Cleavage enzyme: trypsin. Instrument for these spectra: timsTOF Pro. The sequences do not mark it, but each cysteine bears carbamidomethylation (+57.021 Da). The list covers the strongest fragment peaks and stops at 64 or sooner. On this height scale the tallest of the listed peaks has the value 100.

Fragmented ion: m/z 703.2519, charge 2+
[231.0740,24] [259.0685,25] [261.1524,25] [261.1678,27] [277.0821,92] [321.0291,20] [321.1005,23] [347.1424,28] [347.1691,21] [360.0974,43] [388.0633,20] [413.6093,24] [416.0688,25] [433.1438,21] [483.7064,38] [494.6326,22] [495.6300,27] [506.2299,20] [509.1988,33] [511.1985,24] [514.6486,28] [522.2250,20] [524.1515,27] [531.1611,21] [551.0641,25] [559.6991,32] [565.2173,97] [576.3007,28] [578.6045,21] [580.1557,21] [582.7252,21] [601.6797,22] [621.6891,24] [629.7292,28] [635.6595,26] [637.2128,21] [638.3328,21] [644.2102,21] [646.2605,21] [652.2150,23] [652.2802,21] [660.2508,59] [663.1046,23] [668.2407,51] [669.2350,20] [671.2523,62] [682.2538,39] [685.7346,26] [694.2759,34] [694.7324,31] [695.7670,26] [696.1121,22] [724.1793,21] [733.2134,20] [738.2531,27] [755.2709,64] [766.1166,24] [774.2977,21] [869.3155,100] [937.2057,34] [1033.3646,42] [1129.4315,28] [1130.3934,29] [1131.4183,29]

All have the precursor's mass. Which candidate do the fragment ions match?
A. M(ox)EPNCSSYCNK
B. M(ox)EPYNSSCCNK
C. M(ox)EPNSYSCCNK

M(ox)EPYNSSCCNK, candidate B.

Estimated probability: 0.99
Assigned peaks: b2-H2O 259.07 | y2 261.15 | b2 277.08 | y9 2+ 565.22 | y5 668.24 | precursor-CH4SO 2+ 671.25 | y6-NH3 738.25 | y6 755.27 | y7 869.32 | y9 1129.43